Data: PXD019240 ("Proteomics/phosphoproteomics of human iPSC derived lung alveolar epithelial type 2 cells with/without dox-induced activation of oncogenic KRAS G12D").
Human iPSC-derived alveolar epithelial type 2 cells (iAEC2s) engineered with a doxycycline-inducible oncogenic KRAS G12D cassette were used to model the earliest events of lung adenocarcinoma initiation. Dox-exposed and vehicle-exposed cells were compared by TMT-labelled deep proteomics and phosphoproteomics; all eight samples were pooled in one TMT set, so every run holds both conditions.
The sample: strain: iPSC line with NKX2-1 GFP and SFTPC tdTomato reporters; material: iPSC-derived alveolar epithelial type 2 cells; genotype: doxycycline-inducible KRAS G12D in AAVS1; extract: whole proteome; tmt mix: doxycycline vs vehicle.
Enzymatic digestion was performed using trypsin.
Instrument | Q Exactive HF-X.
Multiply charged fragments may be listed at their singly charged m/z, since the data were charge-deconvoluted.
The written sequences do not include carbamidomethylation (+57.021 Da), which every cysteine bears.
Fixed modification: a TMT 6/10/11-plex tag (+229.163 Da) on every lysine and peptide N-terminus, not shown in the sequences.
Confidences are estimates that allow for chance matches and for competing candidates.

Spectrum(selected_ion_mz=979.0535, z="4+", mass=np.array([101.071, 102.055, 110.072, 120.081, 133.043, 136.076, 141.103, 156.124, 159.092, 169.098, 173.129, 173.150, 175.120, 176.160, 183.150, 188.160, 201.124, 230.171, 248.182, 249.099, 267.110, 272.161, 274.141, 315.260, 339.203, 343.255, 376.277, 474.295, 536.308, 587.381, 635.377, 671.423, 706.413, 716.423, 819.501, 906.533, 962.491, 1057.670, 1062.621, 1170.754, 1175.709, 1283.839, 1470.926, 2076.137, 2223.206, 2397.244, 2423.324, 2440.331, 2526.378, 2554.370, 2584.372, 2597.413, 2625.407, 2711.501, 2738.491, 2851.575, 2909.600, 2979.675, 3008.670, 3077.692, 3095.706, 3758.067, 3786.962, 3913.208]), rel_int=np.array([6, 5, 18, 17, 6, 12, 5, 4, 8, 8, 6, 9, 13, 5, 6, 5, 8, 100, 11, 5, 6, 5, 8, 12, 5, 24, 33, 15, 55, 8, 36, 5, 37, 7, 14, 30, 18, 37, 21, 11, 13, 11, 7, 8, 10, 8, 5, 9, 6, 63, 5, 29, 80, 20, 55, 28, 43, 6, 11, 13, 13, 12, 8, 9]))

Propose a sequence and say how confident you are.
{"LMIEMDGTENKSKFGANAILGVSLAVCK": "99%"}

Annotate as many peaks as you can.
102.055 (Imm-E), 120.081 (Imm-F), 133.043 (Imm-C(cam)), 173.129 (int(SL-CO)), 201.124 (int(SL)), 230.171 (tag ion), 272.161 (int(SLA)), 315.260 (a1+), 343.255 (b1+), 376.277 (y1+), 474.295 (b2+), 536.308 (y2+), 587.381 (b3+), 635.377 (y3+), 706.413 (y4+), 716.423 (b4+), 819.501 (y5+), 906.533 (y6+), 962.491 (b6+), 1062.621 (y8+), 1175.709 (y9+), 2440.331 (b16+), 2526.378 (a17+), 2554.370 (b17+), 2597.413 (a18+), 2625.407 (b18+), 2738.491 (b19+), 2851.575 (b20+), 3077.692 (b23-NH3+), 3913.208 (precursor+)